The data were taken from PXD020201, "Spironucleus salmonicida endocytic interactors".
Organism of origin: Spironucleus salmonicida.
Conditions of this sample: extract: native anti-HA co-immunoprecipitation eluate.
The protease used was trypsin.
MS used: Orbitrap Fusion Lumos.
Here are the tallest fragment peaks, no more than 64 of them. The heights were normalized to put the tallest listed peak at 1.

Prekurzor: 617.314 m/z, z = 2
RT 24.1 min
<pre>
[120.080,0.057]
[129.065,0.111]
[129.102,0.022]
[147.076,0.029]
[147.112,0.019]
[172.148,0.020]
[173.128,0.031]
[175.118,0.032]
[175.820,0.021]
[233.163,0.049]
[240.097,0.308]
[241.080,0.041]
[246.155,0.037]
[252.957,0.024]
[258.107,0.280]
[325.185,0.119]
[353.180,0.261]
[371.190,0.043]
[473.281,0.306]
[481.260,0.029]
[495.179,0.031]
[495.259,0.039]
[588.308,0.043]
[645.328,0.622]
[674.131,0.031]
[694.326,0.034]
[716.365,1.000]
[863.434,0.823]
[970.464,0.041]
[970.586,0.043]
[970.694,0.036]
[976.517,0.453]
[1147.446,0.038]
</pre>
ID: EQLFAGDNIAR
Estimated confidence: 0.99
Also possible: nothing close
Matched intensity: 88%
Stretches of unproven order: E1-Q2, N8-I9
Identified fragments:
mz,ion
120.080,F immonium
129.065,internal AG
175.118,y1
240.097,b2-H2O
241.080,b2-NH3
246.155,y2
258.107,b2
353.180,b3-H2O
371.190,b3
473.281,y4
588.308,y5
645.328,y6
716.365,y7
863.434,y8
970.464,b9-H2O
976.517,y9